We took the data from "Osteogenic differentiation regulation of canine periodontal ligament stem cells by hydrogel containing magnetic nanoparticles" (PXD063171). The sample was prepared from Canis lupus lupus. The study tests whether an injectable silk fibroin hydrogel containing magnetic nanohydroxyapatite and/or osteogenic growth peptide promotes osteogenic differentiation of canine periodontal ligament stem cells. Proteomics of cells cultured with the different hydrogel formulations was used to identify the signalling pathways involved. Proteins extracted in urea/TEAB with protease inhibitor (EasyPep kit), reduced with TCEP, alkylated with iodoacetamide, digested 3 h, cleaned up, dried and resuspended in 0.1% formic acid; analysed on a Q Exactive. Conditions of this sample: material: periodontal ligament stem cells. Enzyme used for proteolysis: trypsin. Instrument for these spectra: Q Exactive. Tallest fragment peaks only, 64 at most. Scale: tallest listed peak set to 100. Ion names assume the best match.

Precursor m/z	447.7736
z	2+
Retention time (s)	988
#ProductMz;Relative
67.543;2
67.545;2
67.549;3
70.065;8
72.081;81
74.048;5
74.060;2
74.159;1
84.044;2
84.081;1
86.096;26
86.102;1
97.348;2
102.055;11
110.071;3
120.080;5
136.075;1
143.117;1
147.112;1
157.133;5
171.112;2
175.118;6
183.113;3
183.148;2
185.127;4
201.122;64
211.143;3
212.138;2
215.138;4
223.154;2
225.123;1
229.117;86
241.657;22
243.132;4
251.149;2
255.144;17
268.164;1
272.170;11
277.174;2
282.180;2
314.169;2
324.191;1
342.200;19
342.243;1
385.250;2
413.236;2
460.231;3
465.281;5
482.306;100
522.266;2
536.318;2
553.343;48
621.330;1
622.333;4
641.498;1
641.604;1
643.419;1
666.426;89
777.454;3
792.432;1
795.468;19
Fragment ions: 175.118 [y1], 272.170 [y2], 385.250 [y3], 482.306 [y4], 241.657 [y4(2+)], 553.343 [y5], 277.174 [y5(2+)], 666.426 [y6], 795.468 [y7], 229.117 [b2], 342.200 [b3], 413.236 [b4], 255.144 [y2-NH3], 465.281 [y4-NH3], 536.318 [y5-NH3], 777.454 [y7-H2O], 324.191 [b3-H2O], 201.122 [a2], 157.133 [int(LA-CO)], 183.148 [int(PL-CO)], 185.127 [int(LA)], 211.143 [int(PL)], 215.138 [int(EL-CO)], 225.123 [int(EL-H2O)], 243.132 [int(EL)], 282.180 [int(LAP)], 314.169 [int(ELA)], 70.065 [immonium P], 72.081 [immonium V], 84.044 [immonium E-H2O], 86.096 [immonium L/I], 102.055 [immonium E]
Candidates: {"VELAPLPR": "high, 99%"}
PTMs: none
Formula: C41H71N11O11
Error: -0.9 ppm
Explained intensity: 92%
Neutral mass: 893.533 Da
Order not fixed by the main ion series: none